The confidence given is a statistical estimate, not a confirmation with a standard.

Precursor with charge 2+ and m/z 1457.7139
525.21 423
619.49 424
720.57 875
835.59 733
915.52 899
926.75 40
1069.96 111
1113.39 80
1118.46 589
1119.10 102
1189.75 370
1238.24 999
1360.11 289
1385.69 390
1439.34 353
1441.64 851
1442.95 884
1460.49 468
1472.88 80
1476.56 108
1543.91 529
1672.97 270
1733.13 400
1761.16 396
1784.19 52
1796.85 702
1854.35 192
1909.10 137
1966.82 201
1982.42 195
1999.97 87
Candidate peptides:
* (+26)-TQLASWSDPTEETGPVAGILDTETLEK - 85%
Modified residues: an acetaldehyde adduct on the N-terminus
Theoretical neutral mass: 2913.4131 Da
Matched intensity: 67%
Bonds covered: 13 of 26
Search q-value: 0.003
Neutral mass: 2913.413 Da
Peak annotations: 619.49: y5 | 720.57: y6 | 835.59: y7 | 915.52: b8 | 1113.39: b10 | 1118.46: y10 | 1189.75: y11 | 1238.24: y23(2+) | 1385.69: y13 | 1442.95: y14 | 1472.88: b13 | 1543.91: y15 | 1672.97: y16 | 1784.19: y17-H2O | 1796.85: b17 | 1966.82: b19 | 1999.97: y19

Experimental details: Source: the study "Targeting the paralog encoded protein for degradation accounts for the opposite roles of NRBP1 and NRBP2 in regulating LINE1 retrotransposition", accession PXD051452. The sample derives from Homo sapiens. Conditions of this sample: strain: MCF-7; material: cells; extract: immunoprecipitate, in-gel trypsin digest. The proteins had been digested by trypsin. MS2 resolution: low (0.5 m/z tolerance).